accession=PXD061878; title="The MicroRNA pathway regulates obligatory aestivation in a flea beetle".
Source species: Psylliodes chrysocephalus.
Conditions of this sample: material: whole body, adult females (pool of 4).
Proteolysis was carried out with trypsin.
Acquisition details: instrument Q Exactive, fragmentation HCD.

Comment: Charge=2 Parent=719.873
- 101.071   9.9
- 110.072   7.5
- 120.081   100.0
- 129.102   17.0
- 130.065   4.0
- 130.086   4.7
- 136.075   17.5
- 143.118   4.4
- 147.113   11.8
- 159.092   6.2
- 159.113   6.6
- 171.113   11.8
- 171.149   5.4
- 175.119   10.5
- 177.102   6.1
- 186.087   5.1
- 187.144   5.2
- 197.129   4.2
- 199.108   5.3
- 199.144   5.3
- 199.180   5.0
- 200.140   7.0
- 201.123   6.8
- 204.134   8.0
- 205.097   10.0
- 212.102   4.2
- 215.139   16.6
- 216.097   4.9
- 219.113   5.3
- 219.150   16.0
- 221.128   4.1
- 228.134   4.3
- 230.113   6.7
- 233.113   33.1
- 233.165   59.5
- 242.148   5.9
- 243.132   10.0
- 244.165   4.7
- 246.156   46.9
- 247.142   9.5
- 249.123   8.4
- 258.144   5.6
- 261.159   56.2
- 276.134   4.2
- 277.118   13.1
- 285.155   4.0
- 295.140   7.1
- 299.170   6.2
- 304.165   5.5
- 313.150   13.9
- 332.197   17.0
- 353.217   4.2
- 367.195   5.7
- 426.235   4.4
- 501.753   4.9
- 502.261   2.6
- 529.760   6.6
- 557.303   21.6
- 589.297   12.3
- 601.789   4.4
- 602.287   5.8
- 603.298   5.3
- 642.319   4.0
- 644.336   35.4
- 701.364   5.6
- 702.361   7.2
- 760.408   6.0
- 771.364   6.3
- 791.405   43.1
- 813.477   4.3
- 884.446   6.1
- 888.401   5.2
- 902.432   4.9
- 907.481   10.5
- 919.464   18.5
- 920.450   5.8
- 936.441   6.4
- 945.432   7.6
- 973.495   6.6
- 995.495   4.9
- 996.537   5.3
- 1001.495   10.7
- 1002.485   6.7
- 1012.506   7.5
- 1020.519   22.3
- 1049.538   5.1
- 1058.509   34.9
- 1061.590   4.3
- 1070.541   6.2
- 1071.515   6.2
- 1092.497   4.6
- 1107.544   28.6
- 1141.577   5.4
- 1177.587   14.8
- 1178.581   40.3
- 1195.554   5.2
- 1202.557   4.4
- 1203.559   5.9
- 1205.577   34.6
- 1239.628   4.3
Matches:
#1 IFASTQFSPVDAR | firm
Calculated monoisotopic mass: 1437.7252 Da
Intensity explained: 46%
Cleavages seen: 9 of 12
Organism: Psylliodes chrysocephalus
Precursor neutral mass: 1437.731 Da
Assigned peaks: 101.071 (immonium Q) | 120.081 (immonium F) | 175.119 (y1) | 197.129 (int. PV) | 212.102 (int. TQ-18) | 219.113 (int. FA) | 230.113 (int. TQ) | 233.165 (a2) | 246.156 (y2) | 261.159 (b2) | 276.134 (int. QF) | 332.197 (b3) | 501.753 (y9-18^2+) | 502.261 (b5-18) | 557.303 (y5) | 644.336 (y6) | 791.405 (y7) | 902.432 (y8-17) | 919.464 (y8) | 1020.519 (y9) | 1107.544 (y10) | 1178.581 (y11)